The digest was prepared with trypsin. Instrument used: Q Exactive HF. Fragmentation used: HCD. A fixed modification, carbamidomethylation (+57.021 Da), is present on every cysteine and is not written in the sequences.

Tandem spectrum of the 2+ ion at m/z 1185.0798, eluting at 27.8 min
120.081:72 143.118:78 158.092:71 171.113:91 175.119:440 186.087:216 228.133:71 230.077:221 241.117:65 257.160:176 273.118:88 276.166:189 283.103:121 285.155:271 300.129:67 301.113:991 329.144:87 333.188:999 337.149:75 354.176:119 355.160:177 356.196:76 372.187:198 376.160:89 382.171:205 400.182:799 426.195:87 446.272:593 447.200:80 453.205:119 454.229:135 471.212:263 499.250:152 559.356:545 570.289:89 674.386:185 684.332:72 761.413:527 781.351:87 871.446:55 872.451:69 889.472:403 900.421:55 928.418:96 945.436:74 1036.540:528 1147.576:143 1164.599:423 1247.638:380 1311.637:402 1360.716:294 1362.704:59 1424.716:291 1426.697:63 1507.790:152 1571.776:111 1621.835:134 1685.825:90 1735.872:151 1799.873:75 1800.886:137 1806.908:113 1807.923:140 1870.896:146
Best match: VDGGAVANNFLM(ox)QFQSDILGTR 0.99
Molecular formula: C102H161N29O34S
Calculated monoisotopic mass: 2368.1481 Da
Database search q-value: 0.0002
Ions assigned:
120.081  imm. F
143.118  internal-AV-CO
158.092  y1-NH3
171.113  internal-AV
175.119  y1
186.087  internal-AN
228.133  internal-GAV
230.077  internal-DGG
276.166  y2
285.155  internal-VAN
300.129  internal-ANN
301.113  internal-DGGA
329.144  b4
333.188  y3
372.187  a5
376.160  internal-NNF
382.171  b5-H2O
400.182  b5
446.272  y4
447.200  internal-ANNF
499.250  b6
559.356  y5
570.289  b7
674.386  y6
684.332  b8
761.413  y7
781.351  b9-NH3
872.451  y8-NH3
889.472  y8
928.418  b10-NH3
945.436  b10
1036.540  y9
1147.576  y10-NH3
1164.599  y10
1247.638  y11-CH4SO
1311.637  y11
1360.716  y12-CH4SO
1424.716  y12
1507.790  y13-CH4SO
1571.776  y13
1621.835  y14-CH4SO
1685.825  y14
1735.872  y15-CH4SO
1799.873  y15
1800.886  y15 M+1
1806.908  y16-CH4SO
1807.923  y16-CH4SO M+1
1870.896  y16